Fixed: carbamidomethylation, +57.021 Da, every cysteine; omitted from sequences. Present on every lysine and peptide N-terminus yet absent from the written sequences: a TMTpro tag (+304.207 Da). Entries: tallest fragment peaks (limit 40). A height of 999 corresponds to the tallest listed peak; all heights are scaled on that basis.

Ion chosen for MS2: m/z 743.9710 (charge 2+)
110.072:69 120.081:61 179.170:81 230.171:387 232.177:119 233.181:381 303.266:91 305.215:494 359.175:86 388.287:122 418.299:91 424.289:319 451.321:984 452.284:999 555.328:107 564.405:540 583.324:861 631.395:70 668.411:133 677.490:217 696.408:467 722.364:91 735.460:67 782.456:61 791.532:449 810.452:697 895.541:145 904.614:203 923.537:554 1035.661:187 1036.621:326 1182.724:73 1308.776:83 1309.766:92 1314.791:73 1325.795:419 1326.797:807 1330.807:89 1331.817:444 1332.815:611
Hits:
1. FMINLLK: 0.99
Modifications: only the fixed ones
Calculated mass: 1485.9238 Da
Backbone bonds with an ion: 6 of 6
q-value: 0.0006
Source protein: Protein VAC14 homolog (VAC14, Q08AM6)
Residues: 530-536
Taxon: Homo sapiens
Neutral mass: 1485.927 Da
Fragment assignments:
110.072 69 ?
120.081 61 F immonium
179.170 81 ?
230.171 387 ?
232.177 119 ?
233.181 381 ?
303.266 91 ?
305.215 494 cleaved tag
359.175 86 int. MIN
388.287 122 ?
418.299 91 ?
424.289 319 a(1)
451.321 984 y(1)
452.284 999 b(1)
555.328 107 a(2)
564.405 540 y(2)
583.324 861 b(2)
631.395 70 ?
668.411 133 a(3)
677.490 217 y(3)
696.408 467 b(3)
722.364 91 ?
735.460 67 precursor-NH3²⁺
782.456 61 a(4)
791.532 449 y(4)
810.452 697 b(4)
895.541 145 a(5)
904.614 203 y(5)
923.537 554 b(5)
1035.661 187 y(6)
1036.621 326 b(6)
1182.724 73 ?
1308.776 83 ?
1309.766 92 ?
1314.791 73 ?
1325.795 419 ?
1326.797 807 ?
1330.807 89 ?
1331.817 444 ?
1332.815 611 ?

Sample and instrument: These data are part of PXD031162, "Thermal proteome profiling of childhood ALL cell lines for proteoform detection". Organism of origin: Homo sapiens. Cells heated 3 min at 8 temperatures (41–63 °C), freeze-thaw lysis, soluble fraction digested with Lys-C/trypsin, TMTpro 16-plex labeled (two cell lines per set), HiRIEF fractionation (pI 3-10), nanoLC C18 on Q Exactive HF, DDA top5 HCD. Conditions of this sample: material: cells; health: childhood B cell precursor acute lymphoblastic leukemia; extract: soluble protein after heat treatment; fraction: 56. Proteolysis was carried out with trypsin. Recorded with HCD fragmentation (instrument: Q Exactive HF).